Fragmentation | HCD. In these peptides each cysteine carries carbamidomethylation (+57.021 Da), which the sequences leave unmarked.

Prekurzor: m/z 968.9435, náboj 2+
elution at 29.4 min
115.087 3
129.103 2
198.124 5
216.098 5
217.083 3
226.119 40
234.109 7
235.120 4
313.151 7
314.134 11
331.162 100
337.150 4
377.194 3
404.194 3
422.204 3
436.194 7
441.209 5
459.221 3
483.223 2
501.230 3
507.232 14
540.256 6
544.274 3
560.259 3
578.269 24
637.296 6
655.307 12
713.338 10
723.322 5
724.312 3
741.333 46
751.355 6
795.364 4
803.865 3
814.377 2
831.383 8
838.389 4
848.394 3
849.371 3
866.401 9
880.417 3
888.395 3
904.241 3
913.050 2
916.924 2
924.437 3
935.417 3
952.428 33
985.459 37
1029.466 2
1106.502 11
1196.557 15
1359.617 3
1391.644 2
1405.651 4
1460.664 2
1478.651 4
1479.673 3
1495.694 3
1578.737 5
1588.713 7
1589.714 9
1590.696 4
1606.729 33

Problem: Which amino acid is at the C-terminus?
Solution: Serine (S).

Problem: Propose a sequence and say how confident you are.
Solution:
* SNPHAAYPNPGPSTSQPQS | very high, 99%

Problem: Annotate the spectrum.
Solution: y2 (234.109), y3 (331.162), y4 (459.221), y8 (831.383), y10 (985.459), y12 (1196.557), y13 (1359.617), b4 (436.194), b5 (507.232), b6 (578.269), b7 (741.333), b8 (838.389), b9 (952.428), b11 (1106.502), b14 (1391.644), b16 (1606.729), b16 2+ (803.865), y2-H2O (216.098), y2-NH3 (217.083), y3-H2O (313.151), y3-NH3 (314.134), y4-H2O (441.209), y18-NH3 2+ (916.924), b6-H2O (560.259), b7-H2O (723.322), b7-NH3 (724.312), b15-H2O (1460.664), b16-H2O (1588.713), b16-NH3 (1589.714), a7 (713.338), a9 (924.437), a16 (1578.737), internal QP-CO (198.124), internal QP (226.119), internal PH (235.120), internal PHAA (377.194), internal PSTSQ (501.230), internal PHAAY (540.256)

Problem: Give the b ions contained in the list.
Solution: b4, b5, b6, b7, b8, b9, b11, b14 and b16.

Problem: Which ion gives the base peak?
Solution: Ion: y3. m/z: 331.162. Corresponds to the last 3 residues (PQS), charge 1+.